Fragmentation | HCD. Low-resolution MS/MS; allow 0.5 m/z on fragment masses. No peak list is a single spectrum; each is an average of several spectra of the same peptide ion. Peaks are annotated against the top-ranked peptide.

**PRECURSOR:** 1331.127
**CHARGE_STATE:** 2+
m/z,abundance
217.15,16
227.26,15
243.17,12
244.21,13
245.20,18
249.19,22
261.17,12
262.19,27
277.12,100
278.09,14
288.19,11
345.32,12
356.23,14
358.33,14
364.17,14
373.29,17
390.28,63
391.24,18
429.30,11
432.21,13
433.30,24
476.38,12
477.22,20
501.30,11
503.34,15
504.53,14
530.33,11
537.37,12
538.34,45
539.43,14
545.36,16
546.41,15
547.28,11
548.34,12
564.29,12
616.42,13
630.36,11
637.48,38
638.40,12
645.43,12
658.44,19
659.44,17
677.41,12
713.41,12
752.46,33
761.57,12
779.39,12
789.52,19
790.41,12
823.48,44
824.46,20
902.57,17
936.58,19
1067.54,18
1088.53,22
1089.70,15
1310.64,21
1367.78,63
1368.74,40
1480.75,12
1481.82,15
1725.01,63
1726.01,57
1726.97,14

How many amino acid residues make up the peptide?
Residues: 24.

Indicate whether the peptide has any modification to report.
Nope.

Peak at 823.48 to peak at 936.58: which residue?
Spacing 113.10 -> leucine or isoleucine (L/I), residue mass 113.08.

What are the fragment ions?
244.21 -> y2-18, 245.20 -> y2-17, 249.19 -> a2, 262.19 -> y2, 277.12 -> b2, 373.29 -> y3-18 or b3-17, 390.28 -> b3, 391.24 -> y3, 503.34 -> b4, 538.34 -> y4, 539.43 -> y4+i, 637.48 -> y5, 638.40 -> y5+i, 677.41 -> b6, 752.46 -> y6, 823.48 -> y7, 824.46 -> y7+i, 936.58 -> y8, 1067.54 -> y9, 1310.64 -> y12, 1367.78 -> y13, 1368.74 -> y13+i, 1480.75 -> y14, 1725.01 -> y16, 1726.01 -> y16+i

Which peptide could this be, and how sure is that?
  FEILSSMEPFLGGGEMIADVFEDK	99%

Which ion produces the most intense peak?
It is b2 at m/z 277.12: the first 2 residues (FE), charge 1+.

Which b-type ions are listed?
b2, b3, b4 and b6.

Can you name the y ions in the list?
y2, y3, y4, y5, y6, y7, y8, y9, y12, y13, y14 and y16.

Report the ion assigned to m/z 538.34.
Identity of m/z 538.34: y4 - the last 4 residues (FEDK), charge 1+.